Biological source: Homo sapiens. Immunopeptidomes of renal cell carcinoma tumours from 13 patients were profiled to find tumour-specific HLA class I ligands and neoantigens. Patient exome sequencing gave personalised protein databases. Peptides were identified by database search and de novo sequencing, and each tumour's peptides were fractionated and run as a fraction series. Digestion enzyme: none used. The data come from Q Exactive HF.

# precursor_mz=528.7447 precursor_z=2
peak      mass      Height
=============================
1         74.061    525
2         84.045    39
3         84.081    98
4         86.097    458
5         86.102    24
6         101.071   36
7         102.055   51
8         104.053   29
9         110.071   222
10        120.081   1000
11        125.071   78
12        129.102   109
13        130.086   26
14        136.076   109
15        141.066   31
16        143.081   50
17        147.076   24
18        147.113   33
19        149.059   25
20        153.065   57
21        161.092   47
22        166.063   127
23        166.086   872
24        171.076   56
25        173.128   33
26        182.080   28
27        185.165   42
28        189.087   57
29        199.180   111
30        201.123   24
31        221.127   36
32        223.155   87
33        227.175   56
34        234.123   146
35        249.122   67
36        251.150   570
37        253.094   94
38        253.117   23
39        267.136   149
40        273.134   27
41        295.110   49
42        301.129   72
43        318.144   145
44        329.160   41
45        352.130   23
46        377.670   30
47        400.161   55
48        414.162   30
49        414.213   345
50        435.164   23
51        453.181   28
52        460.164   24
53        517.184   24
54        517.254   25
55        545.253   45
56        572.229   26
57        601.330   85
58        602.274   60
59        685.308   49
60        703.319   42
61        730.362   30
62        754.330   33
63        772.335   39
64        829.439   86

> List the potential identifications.
LHYMGTSTF (confident)

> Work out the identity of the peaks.
ion	m/z
immonium T	74.061
immonium L/I	86.097
immonium M	104.053
immonium H	110.071
immonium F	120.081
immonium Y	136.076
int TS-CO	161.092
y1	166.086
int TS-H2O	171.076
int TS	189.087
a2	223.155
y2-H2O	249.122
b2	251.150
y2	267.136
int HY-CO	273.134
int YM	295.110
int HY	301.129
int YMG	352.130
b3	414.213
int YMGT	453.181
b4	545.253
b5	602.274
b6-H2O	685.308
b6	703.319

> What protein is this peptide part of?
Alcohol dehydrogenase class-3 (ADH5, P11766), residues 138 to 146.